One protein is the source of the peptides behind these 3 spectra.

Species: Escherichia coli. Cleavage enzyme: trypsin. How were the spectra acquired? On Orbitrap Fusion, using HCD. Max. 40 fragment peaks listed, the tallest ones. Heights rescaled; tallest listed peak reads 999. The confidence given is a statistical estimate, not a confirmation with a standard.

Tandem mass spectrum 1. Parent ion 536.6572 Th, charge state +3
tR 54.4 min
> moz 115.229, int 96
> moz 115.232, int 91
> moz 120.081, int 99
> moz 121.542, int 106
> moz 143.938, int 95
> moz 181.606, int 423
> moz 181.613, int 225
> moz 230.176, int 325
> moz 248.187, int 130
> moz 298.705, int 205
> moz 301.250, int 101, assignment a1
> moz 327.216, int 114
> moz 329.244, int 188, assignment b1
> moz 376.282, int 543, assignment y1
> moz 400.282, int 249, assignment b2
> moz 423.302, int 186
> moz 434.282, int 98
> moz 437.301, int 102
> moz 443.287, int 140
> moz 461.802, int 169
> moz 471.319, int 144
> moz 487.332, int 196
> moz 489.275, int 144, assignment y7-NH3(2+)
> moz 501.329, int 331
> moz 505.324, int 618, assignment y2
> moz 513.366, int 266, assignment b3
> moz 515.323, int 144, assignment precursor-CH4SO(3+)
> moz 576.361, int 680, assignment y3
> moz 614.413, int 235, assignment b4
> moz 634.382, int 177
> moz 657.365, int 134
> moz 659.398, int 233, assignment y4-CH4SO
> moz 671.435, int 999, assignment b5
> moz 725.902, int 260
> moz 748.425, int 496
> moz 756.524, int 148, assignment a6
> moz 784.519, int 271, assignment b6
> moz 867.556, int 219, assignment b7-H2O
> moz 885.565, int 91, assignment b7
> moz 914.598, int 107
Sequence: (tmt)-VALTGLTM(ox)AEK(tmt)
Estimated probability: 0.99

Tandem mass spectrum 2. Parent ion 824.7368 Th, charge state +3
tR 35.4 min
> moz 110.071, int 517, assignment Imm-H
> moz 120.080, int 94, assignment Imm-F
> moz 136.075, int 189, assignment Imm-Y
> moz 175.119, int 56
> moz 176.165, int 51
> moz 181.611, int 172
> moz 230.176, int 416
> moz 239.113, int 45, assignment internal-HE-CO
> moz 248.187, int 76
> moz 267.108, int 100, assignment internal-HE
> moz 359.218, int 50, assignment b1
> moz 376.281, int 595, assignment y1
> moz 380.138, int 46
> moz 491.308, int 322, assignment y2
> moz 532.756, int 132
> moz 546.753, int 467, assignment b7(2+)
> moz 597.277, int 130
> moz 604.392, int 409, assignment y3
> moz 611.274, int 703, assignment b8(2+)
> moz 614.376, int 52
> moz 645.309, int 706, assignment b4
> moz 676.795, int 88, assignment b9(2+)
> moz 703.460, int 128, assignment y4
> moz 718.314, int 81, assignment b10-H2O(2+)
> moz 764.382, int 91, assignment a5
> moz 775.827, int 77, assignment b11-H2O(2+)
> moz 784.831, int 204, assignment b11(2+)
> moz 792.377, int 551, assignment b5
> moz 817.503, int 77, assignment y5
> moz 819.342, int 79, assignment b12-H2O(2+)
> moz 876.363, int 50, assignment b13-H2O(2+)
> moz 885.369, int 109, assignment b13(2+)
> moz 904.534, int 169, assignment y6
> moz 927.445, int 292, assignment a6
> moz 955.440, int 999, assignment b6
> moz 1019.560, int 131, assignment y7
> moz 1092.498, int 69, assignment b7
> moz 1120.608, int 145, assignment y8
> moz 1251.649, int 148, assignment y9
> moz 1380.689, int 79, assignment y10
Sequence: (tmt)-EGNDFYHEMTDSNVIDK(tmt)
Estimated probability: 0.99

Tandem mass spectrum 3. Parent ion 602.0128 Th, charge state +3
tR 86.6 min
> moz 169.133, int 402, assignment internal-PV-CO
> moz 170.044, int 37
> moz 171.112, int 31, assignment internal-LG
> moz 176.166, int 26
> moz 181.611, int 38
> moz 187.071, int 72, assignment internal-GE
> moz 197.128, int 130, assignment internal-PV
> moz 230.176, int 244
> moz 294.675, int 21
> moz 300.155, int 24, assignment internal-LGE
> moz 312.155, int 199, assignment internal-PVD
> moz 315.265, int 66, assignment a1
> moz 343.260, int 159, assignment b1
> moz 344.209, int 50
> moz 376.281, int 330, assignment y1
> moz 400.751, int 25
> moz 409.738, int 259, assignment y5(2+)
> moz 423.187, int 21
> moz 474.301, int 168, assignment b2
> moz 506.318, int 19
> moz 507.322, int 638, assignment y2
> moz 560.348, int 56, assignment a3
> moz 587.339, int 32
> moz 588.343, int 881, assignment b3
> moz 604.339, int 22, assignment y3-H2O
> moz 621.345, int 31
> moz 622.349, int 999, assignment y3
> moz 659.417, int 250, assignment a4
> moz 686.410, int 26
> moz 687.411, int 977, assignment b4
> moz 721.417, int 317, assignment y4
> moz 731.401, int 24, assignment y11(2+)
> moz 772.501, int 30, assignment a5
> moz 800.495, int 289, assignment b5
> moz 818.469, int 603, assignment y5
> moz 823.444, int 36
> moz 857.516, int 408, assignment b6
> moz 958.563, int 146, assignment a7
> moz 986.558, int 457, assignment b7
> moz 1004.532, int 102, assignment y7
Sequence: (tmt)-IMNVLGEPVDMK(tmt)
Estimated probability: 0.99

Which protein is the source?
ATP synthase subunit beta (atpD, P0ABB6).

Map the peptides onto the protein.
IMNVLGEPVDMK (88-99), EGNDFYHEMTDSNVIDK (186-202), VALTGLTMAEK (220-230).

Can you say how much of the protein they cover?
They account for 40 of the protein's 460 residues (9%).